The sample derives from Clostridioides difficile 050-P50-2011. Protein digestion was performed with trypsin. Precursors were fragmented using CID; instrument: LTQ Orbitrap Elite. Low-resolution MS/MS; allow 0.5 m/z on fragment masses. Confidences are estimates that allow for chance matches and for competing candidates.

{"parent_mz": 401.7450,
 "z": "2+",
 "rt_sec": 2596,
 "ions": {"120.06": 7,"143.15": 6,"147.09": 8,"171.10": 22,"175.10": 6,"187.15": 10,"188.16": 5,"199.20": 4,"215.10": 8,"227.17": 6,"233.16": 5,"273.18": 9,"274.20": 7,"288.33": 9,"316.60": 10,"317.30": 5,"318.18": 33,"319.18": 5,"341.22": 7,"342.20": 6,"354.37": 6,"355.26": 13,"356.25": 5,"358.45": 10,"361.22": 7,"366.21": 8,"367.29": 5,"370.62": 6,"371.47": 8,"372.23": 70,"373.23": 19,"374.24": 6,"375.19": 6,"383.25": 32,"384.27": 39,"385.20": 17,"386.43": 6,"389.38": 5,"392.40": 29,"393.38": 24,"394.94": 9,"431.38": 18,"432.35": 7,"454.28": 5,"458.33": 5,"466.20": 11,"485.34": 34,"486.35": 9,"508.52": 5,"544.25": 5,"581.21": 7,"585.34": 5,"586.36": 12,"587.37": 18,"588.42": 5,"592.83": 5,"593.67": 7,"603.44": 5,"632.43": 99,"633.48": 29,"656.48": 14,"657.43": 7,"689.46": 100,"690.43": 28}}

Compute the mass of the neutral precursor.
First m/z − 1.00728, then × 2: 801.475 Da.

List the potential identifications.
IGFIPQK
P(correct): 98%
Next best: none

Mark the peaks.
120.06 -> imm(F); 143.15 -> a2; 147.09 -> y1; 171.10 -> b2; 318.18 -> b3; 355.26 -> y3-NH3; 372.23 -> y3; 373.23 -> y3 iso1; 431.38 -> b4; 432.35 -> b4 iso1; 485.34 -> y4; 486.35 -> y4 iso1; 632.43 -> y5; 633.48 -> y5 iso1; 656.48 -> b6; 657.43 -> b6 iso1; 689.46 -> y6; 690.43 -> y6 iso1

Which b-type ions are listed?
b2, b3, b4 and b6.

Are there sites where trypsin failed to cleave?
There are none.

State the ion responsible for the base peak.
The m/z 689.46 peak is y6, meaning the last 6 residues (GFIPQK), charge 1+.

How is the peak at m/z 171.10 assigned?
That peak, m/z 171.10, is b2: the first 2 residues (IG), charge 1+.